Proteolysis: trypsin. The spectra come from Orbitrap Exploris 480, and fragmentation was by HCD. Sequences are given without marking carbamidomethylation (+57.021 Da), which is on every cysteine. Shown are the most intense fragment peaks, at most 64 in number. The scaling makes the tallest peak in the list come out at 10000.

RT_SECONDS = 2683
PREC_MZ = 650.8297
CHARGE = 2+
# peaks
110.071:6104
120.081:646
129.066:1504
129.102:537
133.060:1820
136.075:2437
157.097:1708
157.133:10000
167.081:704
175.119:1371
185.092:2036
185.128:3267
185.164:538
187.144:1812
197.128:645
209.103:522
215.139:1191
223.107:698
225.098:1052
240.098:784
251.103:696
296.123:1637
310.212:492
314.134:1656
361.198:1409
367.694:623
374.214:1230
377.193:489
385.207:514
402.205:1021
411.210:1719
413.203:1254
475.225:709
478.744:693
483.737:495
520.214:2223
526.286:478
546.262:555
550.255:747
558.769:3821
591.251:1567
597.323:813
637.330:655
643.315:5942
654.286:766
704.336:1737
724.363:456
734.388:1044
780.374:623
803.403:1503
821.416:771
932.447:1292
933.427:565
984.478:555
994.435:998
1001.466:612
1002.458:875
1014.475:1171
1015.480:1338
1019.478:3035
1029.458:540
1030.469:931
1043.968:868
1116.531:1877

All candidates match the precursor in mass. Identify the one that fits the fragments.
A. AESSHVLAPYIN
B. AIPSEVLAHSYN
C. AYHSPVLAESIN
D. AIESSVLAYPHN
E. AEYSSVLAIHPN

The answer is B. Ion types: b and y; matched: 2 for A, 13 for B, 1 for C, 4 for D and 2 for E.

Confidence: firm, 99%
Peak annotations:
- y(1), 133.060
- y(2), 296.123
- y(4), 520.214
- y(5), 591.251
- y(6), 704.336
- y(7), 803.403
- y(7)^2, 402.205
- y(8), 932.447
- y(9), 1019.478
- y(10), 1116.531
- y(10)^2, 558.769
- b(2), 185.128
- b(6), 597.323
- y(9)-H2O, 1001.466
- y(9)-NH3, 1002.458
- y(10)-NH3^2, 550.255
- a(2), 157.133
- PS-CO internal, 157.097
- PS-H2O internal, 167.081
- PS internal, 185.092
- AH internal, 209.103
- SY-CO internal, 223.107
- HS internal, 225.098
- SY internal, 251.103
- PSE internal, 314.134
- PSEV internal, 413.203
- PSEVL internal, 526.286
- immonium H, 110.071
- immonium Y, 136.075